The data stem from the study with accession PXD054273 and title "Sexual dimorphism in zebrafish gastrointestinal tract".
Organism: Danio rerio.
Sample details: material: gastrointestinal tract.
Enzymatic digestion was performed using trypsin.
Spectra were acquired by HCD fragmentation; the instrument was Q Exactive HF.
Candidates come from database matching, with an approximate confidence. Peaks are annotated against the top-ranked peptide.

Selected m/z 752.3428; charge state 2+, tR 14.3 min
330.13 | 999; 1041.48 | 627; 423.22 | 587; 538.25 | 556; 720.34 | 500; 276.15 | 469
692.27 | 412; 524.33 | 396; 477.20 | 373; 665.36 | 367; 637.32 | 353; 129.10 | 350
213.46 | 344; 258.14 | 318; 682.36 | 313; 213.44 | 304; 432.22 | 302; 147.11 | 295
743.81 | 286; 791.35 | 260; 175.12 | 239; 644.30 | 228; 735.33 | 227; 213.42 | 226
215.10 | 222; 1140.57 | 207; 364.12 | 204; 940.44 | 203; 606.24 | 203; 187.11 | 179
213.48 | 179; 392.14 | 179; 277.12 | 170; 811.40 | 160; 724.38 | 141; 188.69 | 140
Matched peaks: y1 (175.12); b3 (364.12); y4 (432.22); int EM(ox)VT (477.20); y11(2+) (644.30); y6 (682.36); precursor-64(2+) (720.34); y7 (811.40); y8 (940.44); y9 (1041.48); y10 (1140.57)
Peptide call: SEM(ox)VTEEHLAEGR, confident
Elemental formula: C60H98N18O25S | Precursor error: +2.6 ppm | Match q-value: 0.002 | Precursor neutral mass: 1502.671 Da | Order not shown by the fragments: S1-E2, H8-L9, A10-G12